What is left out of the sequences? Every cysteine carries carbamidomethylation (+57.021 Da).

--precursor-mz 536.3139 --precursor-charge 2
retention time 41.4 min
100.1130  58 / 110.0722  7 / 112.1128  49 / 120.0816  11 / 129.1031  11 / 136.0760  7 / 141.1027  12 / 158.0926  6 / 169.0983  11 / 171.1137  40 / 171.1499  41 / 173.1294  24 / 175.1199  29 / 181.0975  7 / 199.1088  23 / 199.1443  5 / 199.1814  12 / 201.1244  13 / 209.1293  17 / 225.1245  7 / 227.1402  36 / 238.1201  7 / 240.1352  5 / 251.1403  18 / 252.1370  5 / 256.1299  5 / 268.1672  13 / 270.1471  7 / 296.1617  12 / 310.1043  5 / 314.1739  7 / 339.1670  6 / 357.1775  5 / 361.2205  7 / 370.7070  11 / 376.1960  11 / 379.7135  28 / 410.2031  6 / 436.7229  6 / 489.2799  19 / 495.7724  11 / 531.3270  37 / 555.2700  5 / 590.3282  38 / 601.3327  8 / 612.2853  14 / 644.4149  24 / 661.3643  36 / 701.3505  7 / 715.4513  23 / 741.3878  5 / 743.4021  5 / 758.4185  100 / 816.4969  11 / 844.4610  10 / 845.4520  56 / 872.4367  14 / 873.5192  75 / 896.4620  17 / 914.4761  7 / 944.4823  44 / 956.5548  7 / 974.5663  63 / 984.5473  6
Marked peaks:
175.1199 y(1) +R
361.2205 y(3) +SV
531.3270 y(5) +GI
644.4149 y(6) +L
715.4513 y(7) +A
816.4969 y(8) +T
873.5192 y(9) +G
974.5663 y(10) +T
199.1088 b(2) +PT
256.1299 b(3) +G
357.1775 b(4) +T
158.0926 y(1)-NH3
956.5548 y(10)-H2O
181.0975 b(2)-H2O
238.1201 b(3)-H2O
339.1670 b(4)-H2O
410.2031 b(5)-H2O
171.1137 a(2)
Top candidate: PTGTALGISVR (99%)
Elemental formula: C46H82N14O15
Calculated monoisotopic mass: 1070.6084 Da
Mass error: +4.5 ppm
Bond coverage: 8 of 10
Precursor neutral mass: 1070.613 Da
Termini: one end was not made by the enzyme
Stretches of unproven order: G7-I8, S9-V10

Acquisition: The study covers Mus musculus and Rattus norvegicus. The enzyme used for digestion was trypsin. Method used for fragmentation: HCD.